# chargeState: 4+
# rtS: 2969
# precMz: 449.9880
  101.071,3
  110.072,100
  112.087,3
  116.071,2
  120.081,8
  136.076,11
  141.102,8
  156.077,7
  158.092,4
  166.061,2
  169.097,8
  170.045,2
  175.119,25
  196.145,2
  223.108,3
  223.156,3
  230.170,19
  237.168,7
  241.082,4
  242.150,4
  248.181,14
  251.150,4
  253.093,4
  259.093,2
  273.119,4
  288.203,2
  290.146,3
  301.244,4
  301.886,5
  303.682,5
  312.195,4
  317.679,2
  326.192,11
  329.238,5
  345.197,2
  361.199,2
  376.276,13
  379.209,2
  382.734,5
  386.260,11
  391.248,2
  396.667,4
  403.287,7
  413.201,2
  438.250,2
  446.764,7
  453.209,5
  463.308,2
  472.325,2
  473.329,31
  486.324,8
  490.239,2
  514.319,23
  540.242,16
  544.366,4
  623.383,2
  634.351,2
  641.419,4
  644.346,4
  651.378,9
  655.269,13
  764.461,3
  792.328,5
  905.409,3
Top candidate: (tmt)-VGQHLQLHDSYDR
Conf.: 99%
Chemical formula: C75[13C]4H122N23[15N]O24
Calculated monoisotopic mass: 1795.9168 Da
Precursor mass error: +3.4 ppm
Matched intensity: 67%
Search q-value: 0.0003
Source protein: Myosin-binding protein C, cardiac-type (Mybpc3, O70468)
Taxon: Mus musculus
Order taken from the database: none
Marked peaks:
  175.119 y1 +R
  290.146 y2 +D
  453.209 y3 +Y
  540.242 y4 +S
  655.269 y5 +D
  792.328 y6 +H
  396.667 y6(2+)
  905.409 y7 +L
  490.239 y12(3+)
  329.238 b1 +(tmt)-V
  386.260 b2 +G
  514.319 b3 +Q
  651.378 b4 +H
  326.192 b4(2+)
  764.461 b5 +L
  382.734 b5(2+)
  446.764 b6(2+) +Q
  158.092 y1-NH3
  273.119 y2-NH3
  634.351 b4-NH3
  317.679 b4-NH3(2+)
  438.250 b6-NH3(2+)
  301.244 a1
  486.324 a3
  623.383 a4
  223.156 internal-HL-CO
  242.150 internal-LQ
  251.150 internal-HL
  253.093 internal-HD
  379.209 internal-QHL
  101.071 immonium Q
  110.072 immonium H
  112.087 immonium R-NH3
  136.076 immonium Y
  230.170 cleaved tag

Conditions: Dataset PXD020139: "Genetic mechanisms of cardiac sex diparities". The biological material was derived from Mus musculus. Hearts lysed with or without subcellular fractionation, reduced (TCEP), alkylated (CAM), methanol/chloroform precipitated, trypsin digested, TMT 10-plex labelled (adult) or label-free (e9.5), StageTip or high-pH reversed-phase fractionated into 10 fractions, LC-MS/MS on Q Exactive HF. Conditions of this sample: material: heart; mixed conditions: sexes and strains or genotypes in one TMT set; fraction: 3. Protease: trypsin. Run on Q Exactive HF, fragmented with HCD.